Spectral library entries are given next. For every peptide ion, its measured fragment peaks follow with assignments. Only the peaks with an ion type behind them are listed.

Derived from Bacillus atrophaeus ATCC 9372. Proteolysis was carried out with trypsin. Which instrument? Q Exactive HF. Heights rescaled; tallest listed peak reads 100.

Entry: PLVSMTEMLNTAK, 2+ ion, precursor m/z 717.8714
211.1436  100 (b(2))
183.1488  86 (a(2))
1125.5239  49 (y(10))
1224.5933  36 (y(11))
907.4538  23 (y(8))
310.2115  19 (b(3))
1038.4927  14 (y(9))
433.2395  13 (y(4))
677.3635  10 (y(6))
806.4097  9 (y(7))
397.2421  8 (b(4))
546.3232  7 (y(5))
1337.6714  7 (y(12))
379.2318  6 (b(4)-H2O)
147.1129  5 (y(1))
1107.5074  5 (y(10)-H2O)
218.1498  5 (y(2))
1206.5742  4 (y(11)-H2O)
319.1956  4 (y(3))
129.1019  4 (y(1)-H2O)
233.0947  3 (MT internal)
362.1366  3 (MTE internal)
185.1642  3 (LV-CO internal)
889.4070  3 (b(8))
416.2125  3 (y(4)-NH3)
130.0856  2 (y(1)-NH3)
187.1071  2 (VS internal)
104.0529  2 (Imm-M)
758.3677  2 (b(7))
213.1594  2 (LV internal)
611.3203  2 (b(6)-H2O)
300.1892  2 (LVS internal)
528.2844  2 (b(5))
510.2742  1 (b(5)-H2O)
1319.6606  1 (y(12)-H2O)
449.1676  1 (SMTE internal)
Conf.: very strong, 99%

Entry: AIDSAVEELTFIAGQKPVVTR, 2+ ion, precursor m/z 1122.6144
955.5672  100 (y(9))
1316.7671  87 (y(12))
884.5309  75 (y(8))
571.3559  70 (y(5))
1068.6519  64 (y(10))
1215.7191  61 (y(11))
1687.9338  51 (y(15))
1429.8500  42 (y(13))
1558.8955  33 (y(14))
815.3771  30 (b(8))
699.4498  25 (y(6))
458.2242  25 (b(5))
1787.0002  20 (y(16))
440.2130  19 (b(5)-H2O)
557.2911  17 (b(6))
1011.4915  16 (b(10)-H2O)
175.1185  14 (y(1))
686.3325  14 (b(7))
928.4624  14 (b(9))
973.0414  14 (y(18)²⁺)
276.1659  13 (y(2))
1158.5625  12 (b(11)-H2O)
375.2338  11 (y(3))
894.0018  10 (y(16)²⁺)
1113.6000  10 (p-H2O²⁺)
387.1880  10 (b(4))
373.1697  9 (DSAV internal)
797.3686  9 (b(8)-H2O)
300.1547  8 (b(3))
369.1767  8 (b(4)-H2O)
157.1336  7 (a(2))
430.2294  7 (a(5))
844.4720  7 (y(15)²⁺)
256.0927  7 (DSA-H2O internal)
274.1039  6 (DSA internal)
1176.5770  6 (b(11))
539.2860  5 (b(6)-H2O)
185.1284  5 (b(2))
1669.9249  5 (y(15)-H2O)
668.3286  4 (b(7)-H2O)
779.9506  4 (y(14)²⁺)
Conf.: very strong, 99%

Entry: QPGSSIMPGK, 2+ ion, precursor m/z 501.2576
301.1864  100 (y(3))
492.2520  48 (p-H2O²⁺)
209.0918  23 (b(2)-NH3)
683.3190  23 (b(7)-H2O)
432.2258  19 (y(4))
147.1125  18 (y(1))
129.1023  16 (y(1)-H2O)
70.0656  16 (Imm-P)
204.1344  15 (y(2))
117.0660  15 (GS-CO internal)
353.1452  14 (b(4)-NH3)
86.0968  10 (Imm-L/I)
552.2766  10 (b(6)-H2O)
208.1078  10 (b(2)-H2O)
84.0811  9 (Imm-K-NH3)
632.3414  9 (y(6))
776.3950  7 (y(8))
283.1759  6 (y(3)-H2O)
130.0858  5 (y(1)-NH3)
104.0529  5 (Imm-M)
307.6694  4 (y(6)-H2O²⁺)
186.1229  4 (y(2)-H2O)
545.3092  4 (y(5))
437.2270  4 (y(9)²⁺)
414.2167  3 (y(4)-H2O)
145.0601  3 (GS internal)
155.0813  3 (PG internal)
440.1806  3 (b(5)-NH3)
837.3903  2 (b(9)-H2O)
439.1944  2 (b(5)-H2O)
101.0706  2 (a(1))
101.1072  2 (Imm-K)
201.1229  2 (SI internal)
379.6943  2 (y(8)-H2O²⁺)
Conf.: very strong, 99%